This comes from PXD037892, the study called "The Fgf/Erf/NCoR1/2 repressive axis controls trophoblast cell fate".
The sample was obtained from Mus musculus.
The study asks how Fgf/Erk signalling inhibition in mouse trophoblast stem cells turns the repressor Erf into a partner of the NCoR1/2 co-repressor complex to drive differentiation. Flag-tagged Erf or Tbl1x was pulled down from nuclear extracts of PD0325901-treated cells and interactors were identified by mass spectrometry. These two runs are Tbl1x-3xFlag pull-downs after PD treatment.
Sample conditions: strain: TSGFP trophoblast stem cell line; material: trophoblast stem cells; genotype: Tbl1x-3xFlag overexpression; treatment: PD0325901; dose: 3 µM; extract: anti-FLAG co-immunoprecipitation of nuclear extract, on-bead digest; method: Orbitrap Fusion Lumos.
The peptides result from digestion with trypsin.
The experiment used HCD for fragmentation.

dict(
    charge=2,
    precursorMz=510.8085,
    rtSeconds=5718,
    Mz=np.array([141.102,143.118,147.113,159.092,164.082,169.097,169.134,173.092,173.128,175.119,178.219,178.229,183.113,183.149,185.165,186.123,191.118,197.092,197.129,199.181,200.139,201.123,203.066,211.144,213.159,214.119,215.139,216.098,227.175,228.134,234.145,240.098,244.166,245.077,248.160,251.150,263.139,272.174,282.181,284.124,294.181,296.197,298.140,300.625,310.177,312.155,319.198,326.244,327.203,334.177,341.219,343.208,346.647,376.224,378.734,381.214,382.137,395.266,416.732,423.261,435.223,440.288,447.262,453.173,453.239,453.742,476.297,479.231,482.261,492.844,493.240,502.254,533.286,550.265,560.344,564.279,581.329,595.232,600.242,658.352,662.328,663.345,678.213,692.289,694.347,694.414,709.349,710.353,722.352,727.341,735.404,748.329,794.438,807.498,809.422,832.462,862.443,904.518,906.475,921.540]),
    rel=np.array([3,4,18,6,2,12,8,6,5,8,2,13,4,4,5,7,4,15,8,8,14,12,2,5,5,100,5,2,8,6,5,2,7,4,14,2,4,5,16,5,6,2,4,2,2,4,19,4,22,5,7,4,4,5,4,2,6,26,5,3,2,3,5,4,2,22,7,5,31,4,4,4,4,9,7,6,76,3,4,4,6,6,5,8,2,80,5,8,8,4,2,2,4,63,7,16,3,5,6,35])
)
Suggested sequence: VNIIVYATK
P(correct): 0.99
PTMs: none; Chemical formula: C48H81N11O13; Theoretical neutral mass: 1019.6015 Da; Explained intensity: 59%; Bonds covered: 8 of 8; Taxon: Mus musculus; Observed mass: 1019.602 Da; Stretches of unproven order: none
Fragment matches: [(147.113, "y1"), (248.160, "y2"), (319.198, "y3"), (482.261, "y4"), (581.329, "y5"), (694.414, "y6"), (807.498, "y7"), (921.540, "y8"), (214.119, "b2"), (327.203, "b3"), (440.288, "b4"), (904.518, "y8-NH3"), (197.092, "b2-NH3"), (310.177, "b3-NH3"), (423.261, "b4-NH3"), (186.123, "a2"), (173.092, "int AT"), (185.165, "int IV-CO"), (199.181, "int II-CO"), (200.139, "int NI-CO"), (213.159, "int IV"), (227.175, "int II"), (228.134, "int NI"), (263.139, "int VY"), (326.244, "int IIV"), (334.177, "int VYA"), (341.219, "int NII"), (376.224, "int IVY"), (435.223, "int VYAT"), (447.262, "int IVYA")]